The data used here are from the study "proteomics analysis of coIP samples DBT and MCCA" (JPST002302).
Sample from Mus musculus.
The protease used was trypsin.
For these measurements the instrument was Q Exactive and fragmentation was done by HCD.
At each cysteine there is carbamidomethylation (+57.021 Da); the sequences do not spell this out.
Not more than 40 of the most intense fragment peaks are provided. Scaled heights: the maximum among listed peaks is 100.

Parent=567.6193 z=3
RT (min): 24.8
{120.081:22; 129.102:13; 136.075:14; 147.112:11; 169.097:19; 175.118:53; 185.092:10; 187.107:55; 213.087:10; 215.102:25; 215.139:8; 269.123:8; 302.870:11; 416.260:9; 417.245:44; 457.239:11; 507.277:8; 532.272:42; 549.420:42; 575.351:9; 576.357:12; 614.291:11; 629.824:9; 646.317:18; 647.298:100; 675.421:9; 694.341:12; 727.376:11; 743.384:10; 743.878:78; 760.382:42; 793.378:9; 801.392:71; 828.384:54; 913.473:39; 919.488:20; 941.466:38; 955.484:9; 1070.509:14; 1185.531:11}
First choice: VDVERDNLIDDLQ(+0.98)R - high, 98%
Modifications: deamidation on Q13
Elemental formula: C70H117N21O28
Calculated monoisotopic mass: 1699.8377 Da
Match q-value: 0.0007
Protein: Desmin (Des, P31001)
Protein's organism: Mus musculus
Neutral mass: 1699.836 Da
Identified fragments: y1 175.118, y3 417.245, y4 532.272, y5 647.298, y6 760.382, y10²⁺ 629.824, y11²⁺ 694.341, y12²⁺ 743.878, y13²⁺ 801.392, b2 215.102, b7 828.384, b8 941.466, a2 187.107, a8 913.473